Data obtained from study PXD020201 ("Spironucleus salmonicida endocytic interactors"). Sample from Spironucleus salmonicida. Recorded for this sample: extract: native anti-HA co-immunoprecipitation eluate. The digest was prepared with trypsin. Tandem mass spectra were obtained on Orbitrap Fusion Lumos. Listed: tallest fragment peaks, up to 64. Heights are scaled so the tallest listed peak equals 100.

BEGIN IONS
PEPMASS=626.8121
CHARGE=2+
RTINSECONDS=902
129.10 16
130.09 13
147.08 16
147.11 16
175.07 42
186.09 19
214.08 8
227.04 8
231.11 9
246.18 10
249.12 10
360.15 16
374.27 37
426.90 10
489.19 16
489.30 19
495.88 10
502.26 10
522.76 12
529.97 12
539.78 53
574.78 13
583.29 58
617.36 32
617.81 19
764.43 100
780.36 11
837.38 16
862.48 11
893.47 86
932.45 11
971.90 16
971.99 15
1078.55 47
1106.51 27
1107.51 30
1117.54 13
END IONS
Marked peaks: {"y1": 147.11, "y2": 246.18, "y3": 374.27, "y4": 489.30, "y5": 617.36, "y6": 764.43, "y7": 893.47, "y9": 1078.55, "y9++": 539.78, "y10++": 583.29, "b2": 175.07, "b4": 360.15, "b5": 489.19, "b10": 1106.51, "y1-H2O": 129.10, "y1-NH3": 130.09, "y8-H2O++": 502.26, "y10-NH3++": 574.78, "b3-H2O": 214.08, "a2": 147.08, "precursor-H2O++": 617.81, "GQ internal": 186.09}
Plausible peptides:
1) SSGQEFQDKVK: 0.99
Elemental formula: C53H85N15O20
Intensity explained: 78%
Order not shown by the fragments: G3-Q4